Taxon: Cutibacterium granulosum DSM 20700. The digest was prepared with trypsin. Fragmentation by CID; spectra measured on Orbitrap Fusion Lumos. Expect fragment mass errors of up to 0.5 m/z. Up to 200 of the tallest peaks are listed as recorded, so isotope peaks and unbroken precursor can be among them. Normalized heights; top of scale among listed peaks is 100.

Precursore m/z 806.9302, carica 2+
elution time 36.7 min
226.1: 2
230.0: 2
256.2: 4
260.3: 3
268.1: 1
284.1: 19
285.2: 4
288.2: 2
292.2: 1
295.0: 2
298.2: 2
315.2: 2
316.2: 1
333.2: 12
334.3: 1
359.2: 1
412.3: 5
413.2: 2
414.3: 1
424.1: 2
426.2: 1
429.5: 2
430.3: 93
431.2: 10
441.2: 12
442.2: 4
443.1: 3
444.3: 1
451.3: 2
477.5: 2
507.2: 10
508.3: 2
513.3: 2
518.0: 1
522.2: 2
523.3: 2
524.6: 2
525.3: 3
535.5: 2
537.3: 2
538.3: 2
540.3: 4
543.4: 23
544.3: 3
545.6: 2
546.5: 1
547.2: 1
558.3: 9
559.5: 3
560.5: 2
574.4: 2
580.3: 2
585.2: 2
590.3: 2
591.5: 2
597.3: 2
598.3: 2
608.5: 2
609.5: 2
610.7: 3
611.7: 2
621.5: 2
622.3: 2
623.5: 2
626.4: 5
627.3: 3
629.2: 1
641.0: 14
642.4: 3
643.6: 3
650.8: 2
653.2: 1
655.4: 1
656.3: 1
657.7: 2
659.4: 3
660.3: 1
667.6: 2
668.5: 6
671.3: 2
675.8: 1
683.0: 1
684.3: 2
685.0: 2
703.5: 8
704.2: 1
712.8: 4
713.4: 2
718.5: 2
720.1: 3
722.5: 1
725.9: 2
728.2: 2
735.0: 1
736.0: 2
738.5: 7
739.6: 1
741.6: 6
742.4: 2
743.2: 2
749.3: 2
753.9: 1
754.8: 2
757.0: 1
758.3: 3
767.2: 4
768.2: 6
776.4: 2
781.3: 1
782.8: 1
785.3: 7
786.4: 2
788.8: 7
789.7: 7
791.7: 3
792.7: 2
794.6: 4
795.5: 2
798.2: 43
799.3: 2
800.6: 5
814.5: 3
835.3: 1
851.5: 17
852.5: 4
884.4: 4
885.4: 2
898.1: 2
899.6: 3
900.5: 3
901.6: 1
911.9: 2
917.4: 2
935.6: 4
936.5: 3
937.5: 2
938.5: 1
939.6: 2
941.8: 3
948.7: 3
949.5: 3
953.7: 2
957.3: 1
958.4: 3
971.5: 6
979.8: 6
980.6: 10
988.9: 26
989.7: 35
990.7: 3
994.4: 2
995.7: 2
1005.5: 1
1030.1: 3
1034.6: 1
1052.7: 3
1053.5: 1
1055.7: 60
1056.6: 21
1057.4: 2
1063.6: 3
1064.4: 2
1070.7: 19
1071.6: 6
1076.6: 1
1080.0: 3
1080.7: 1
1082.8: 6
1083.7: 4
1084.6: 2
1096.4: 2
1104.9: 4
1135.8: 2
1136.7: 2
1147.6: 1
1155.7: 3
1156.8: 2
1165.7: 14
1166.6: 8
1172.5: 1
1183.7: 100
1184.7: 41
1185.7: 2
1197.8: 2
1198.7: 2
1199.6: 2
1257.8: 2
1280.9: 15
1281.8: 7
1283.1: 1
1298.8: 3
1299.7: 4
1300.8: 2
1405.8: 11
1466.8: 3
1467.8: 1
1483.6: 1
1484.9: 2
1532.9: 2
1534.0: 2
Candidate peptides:
1) MGGSPKPGSTAVLPWK (99%)
PTMs: none | Monoisotopic mass: 1611.8443 Da | Share of listed intensity explained: 43% | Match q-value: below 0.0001 | Neutral mass: 1611.846 Da | Stretches of unproven order: M1-K6, P7-S9, T10-A11, L13-W15
Annotated peaks: 543.4 y4; 642.4 y5; 814.5 y7; 1055.7 y10; 558.3 b6; 971.5 b11; 1070.7 b12; 1466.8 b15; 540.3 b6-H2O; 1052.7 b12-H2O; 333.2 b4 or y2; 430.3 b5 or y3; 641.0 y12++ or b14++; 1165.7 b13-H2O or y11-H2O; 1183.7 y11 or b13; 1280.9 y12 or b14; 798.2 precursor-H2O++; 544.3 y4 M+1; 559.5 b6 M+1; 1056.6 y10 M+1; 1071.6 b12 M+1; 1467.8 b15 M+1